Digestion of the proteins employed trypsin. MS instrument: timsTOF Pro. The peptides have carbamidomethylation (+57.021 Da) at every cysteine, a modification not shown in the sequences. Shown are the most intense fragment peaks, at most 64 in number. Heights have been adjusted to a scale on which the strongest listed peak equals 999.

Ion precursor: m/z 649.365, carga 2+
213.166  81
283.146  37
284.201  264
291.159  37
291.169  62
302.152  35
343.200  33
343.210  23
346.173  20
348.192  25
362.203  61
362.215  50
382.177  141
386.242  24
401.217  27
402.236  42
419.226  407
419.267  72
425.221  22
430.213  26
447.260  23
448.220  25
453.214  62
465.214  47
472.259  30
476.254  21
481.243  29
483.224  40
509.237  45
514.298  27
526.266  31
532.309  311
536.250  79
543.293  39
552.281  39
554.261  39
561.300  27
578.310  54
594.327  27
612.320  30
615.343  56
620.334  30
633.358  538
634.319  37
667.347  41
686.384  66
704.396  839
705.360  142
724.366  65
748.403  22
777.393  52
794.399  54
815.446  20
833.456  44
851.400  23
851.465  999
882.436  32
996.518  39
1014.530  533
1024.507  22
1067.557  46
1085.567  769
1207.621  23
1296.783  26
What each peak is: 851.465 y9 | 704.396 y8 | 1085.567 y11 | 633.358 y7 | 1014.530 y10 | 419.226 y5 | 532.309 y6 | 284.201 b3 | 382.177 internal AYF | 419.267 a4 | 686.384 y8-H2O | 291.169 y3 | 453.214 internal AYFA | 362.203 y4 | 615.343 y7-H2O | 1067.557 y11-H2O | 833.456 y9-H2O | 483.224 internal YFAT | 543.293 y11++ | 996.518 y10-H2O | 343.200 internal ATIG | 594.327 b5 | 401.217 y5-H2O | 514.298 y6-H2O | 348.192 internal IAY | 447.260 b4 | 748.403 b7-H2O
Best hit: VIAYFATIGASGK
Confidence in the match: firm, 99%
Modifications: none; Matched intensity: 79%; Bonds covered: 9 of 12; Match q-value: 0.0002; Measured neutral mass: 1296.715 Da; Order not fixed by the main ion series: V1-I2, S11-K13